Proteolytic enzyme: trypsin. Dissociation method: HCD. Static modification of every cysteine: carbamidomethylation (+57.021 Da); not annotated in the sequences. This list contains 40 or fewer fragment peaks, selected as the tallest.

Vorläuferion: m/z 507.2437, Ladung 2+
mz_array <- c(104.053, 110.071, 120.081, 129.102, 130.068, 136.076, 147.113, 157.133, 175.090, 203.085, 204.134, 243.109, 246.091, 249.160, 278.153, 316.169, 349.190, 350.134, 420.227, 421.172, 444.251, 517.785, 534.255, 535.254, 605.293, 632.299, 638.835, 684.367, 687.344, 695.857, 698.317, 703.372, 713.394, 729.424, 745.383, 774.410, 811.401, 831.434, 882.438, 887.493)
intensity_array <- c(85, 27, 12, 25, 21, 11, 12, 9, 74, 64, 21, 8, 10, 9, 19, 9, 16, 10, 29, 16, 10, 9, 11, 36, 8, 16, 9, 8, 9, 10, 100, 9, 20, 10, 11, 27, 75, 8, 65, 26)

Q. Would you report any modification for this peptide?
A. Nope.

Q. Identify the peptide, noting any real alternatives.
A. MAIYDAAMK
Conf.: 99%

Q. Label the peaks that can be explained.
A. [(147.113, "y1"), (278.153, "y2"), (349.190, "y3"), (420.227, "y4"), (535.254, "y5"), (698.317, "y6"), (811.401, "y7"), (882.438, "y8"), (203.085, "b2"), (316.169, "b3"), (129.102, "y1-H2O"), (175.090, "a2"), (350.134, "internal YDA"), (421.172, "internal YDAA"), (104.053, "immonium M"), (136.076, "immonium Y")]

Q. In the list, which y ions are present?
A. y1, y2, y3, y4, y5, y6, y7 and y8.

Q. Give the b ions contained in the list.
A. b2 and b3.

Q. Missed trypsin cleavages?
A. None present.

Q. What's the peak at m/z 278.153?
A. m/z: 278.153 | Ion: y2 | Description: the last 2 residues (MK), charge 1+